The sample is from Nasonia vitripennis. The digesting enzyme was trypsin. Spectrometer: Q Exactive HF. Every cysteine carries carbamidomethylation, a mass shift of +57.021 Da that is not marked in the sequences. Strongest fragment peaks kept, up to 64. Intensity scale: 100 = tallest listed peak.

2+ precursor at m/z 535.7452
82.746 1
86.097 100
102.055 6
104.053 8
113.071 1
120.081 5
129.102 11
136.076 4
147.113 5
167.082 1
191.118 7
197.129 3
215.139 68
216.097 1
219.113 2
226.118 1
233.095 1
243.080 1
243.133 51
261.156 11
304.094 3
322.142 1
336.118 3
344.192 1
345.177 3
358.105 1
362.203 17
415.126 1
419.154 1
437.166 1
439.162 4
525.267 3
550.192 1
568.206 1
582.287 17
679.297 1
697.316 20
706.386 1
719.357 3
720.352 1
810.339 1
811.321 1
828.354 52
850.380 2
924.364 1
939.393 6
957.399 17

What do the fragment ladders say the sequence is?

Charge 2+ and m/z 535.7452 put the neutral mass of the precursor at 1069.476 Da.

With water plus a proton (19.018) as the starting point, the y ladder from the C-terminus reads:
y1 147.113: +128.095 = K
y2 261.156: +114.043 = N
y3 362.203: +101.047 = T
y4 525.267: +163.064 = Y
y5 582.287: +57.020 = G
y6 697.316: +115.029 = D
y7 828.354: +131.038 = M
y8 957.399: +129.045 = E
Delta mass, final y ion to intact peptide (MH+): 113.08 = L/I

b ions read from the N-terminal end; the starting point is a proton (1.007):
b2 243.133: +242.126 = possibly E + L/I, or K + N (order not shown)
b ion 810.339: +567.206 = residues left unassigned
End of the b ladder to MH+ - H2O: 242.13 = possibly E + L/I, or K + N (order not shown)

Calculated mass 1069.475 Da; matched peptide IEMDGYTNK. Note that the steps do not separate L from I.

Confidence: 0.99
Fragment annotation: 86.097 is immonium L/I; 102.055 is immonium E; 104.053 is immonium M; 129.102 is y1-H2O; 136.076 is immonium Y; 147.113 is y1; 215.139 is a2; 216.097 is int. TN; 243.133 is b2; 261.156 is y2; 304.094 is int. MDG; 322.142 is int. GYT; 336.118 is int. DGY; 344.192 is y3-H2O; 345.177 is y3-NH3; 362.203 is y3; 437.166 is int. DGYT; 525.267 is y4; 582.287 is y5; 679.297 is y6-H2O; 697.316 is y6; 810.339 is b7; 811.321 is y7-NH3; 828.354 is y7; 939.393 is y8-H2O; 957.399 is y8